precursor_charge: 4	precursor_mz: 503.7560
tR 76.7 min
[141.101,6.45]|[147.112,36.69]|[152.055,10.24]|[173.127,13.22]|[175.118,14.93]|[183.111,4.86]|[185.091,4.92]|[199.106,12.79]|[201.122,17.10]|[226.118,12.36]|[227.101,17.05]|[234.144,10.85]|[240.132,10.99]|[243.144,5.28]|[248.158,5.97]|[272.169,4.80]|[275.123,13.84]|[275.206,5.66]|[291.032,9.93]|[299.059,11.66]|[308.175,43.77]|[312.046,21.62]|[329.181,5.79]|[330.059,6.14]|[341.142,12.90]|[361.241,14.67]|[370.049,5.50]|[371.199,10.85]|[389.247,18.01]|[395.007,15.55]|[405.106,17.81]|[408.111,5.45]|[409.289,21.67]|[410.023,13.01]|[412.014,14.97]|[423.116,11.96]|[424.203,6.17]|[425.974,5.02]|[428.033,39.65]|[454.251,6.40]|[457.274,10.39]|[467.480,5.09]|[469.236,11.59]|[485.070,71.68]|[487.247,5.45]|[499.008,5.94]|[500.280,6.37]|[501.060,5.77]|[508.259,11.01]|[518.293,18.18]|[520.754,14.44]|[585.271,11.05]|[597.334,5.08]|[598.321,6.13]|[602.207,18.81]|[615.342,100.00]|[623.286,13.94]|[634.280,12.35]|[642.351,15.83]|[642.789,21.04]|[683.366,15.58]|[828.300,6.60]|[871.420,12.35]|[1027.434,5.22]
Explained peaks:
| m/z | ion |
|---|---|
| 147.112 | y1 |
| 275.206 | y2 |
| 389.247 | y3 |
| 518.293 | y4 |
| 615.342 | y5 |
| 308.175 | y5(2+) |
| 329.181 | b3 |
| 457.274 | b4 |
| 683.366 | b6 |
| 520.754 | b9(2+) |
| 585.271 | b10(2+) |
| 642.789 | b11(2+) |
| 500.280 | y4-18 |
| 597.334 | y5-18 |
| 598.321 | y5-17 |
| 240.132 | b2-18 |
| 634.280 | b11-17(2+) |
| 341.142 | int(PEN) |
| 469.236 | int(PENK) |
| 602.207 | int(PMEED) |
Plausible peptides: {"KEAKPEPMEEDLPENKK": 0.99}
Elemental formula: C86H142N22O31S
Calculated mass: 2010.9932 Da
Matched intensity: 41%
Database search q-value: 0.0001

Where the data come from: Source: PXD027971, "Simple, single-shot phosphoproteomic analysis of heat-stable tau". The study covers Macaca mulatta and Rattus norvegicus. Proteins were proteolysed with trypsin. The instrument was Q Exactive.